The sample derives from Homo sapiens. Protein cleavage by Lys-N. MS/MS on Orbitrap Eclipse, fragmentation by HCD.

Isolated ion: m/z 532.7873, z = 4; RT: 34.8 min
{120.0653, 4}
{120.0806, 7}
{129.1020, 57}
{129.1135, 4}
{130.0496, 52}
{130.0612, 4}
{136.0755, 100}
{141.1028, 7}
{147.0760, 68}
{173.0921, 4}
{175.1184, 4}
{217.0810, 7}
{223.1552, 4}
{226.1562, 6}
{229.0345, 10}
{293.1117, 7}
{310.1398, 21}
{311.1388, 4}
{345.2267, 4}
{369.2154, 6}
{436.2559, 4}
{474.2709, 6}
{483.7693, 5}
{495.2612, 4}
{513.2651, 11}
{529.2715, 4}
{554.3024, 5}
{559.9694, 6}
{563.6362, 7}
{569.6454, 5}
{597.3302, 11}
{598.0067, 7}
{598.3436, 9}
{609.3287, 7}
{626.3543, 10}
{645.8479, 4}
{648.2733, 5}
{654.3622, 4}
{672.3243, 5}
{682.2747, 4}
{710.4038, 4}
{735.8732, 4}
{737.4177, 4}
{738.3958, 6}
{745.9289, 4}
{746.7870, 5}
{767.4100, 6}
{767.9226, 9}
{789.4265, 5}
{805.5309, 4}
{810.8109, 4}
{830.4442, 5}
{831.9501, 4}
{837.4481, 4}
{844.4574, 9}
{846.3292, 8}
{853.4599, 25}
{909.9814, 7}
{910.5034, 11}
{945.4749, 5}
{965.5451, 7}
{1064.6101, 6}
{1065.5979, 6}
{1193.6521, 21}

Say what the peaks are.
136.0755 is imm Y | 147.0760 is y1 | 130.0496 is y1-17 | 853.4599 is b15^2 | 1193.6521 is b10 | 310.1398 is y2 | 597.3302 is b10^2 | 513.2651 is int(PKDTA) | 626.3543 is int(PKDTAI) | 844.4574 is b15-18^2 | 293.1117 is y2-17 | 609.3287 is b5 | 217.0810 is int(DT) | 965.5451 is b8 | 474.2709 is b8-18^2 | 226.1562 is int(PK) | 1064.6101 is b9 | 369.2154 is b6^2 | 767.4100 is b13^2 | 645.8479 is b11^2 | 737.4177 is b6 | 173.0921 is int(TA)

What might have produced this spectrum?
KTLEHKEVVEPKDTAIYQ
ID confidence: confident, 99%
Alternative assignments: -

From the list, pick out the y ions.
y1 and y2.

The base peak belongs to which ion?
What appears at m/z 136.0755 is imm Y, namely the immonium ion of tyrosine.

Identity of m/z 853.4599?
m/z 853.4599, ion b15^2, the first 15 residues (KTLEHKEVVEPKDTA), charge 2+.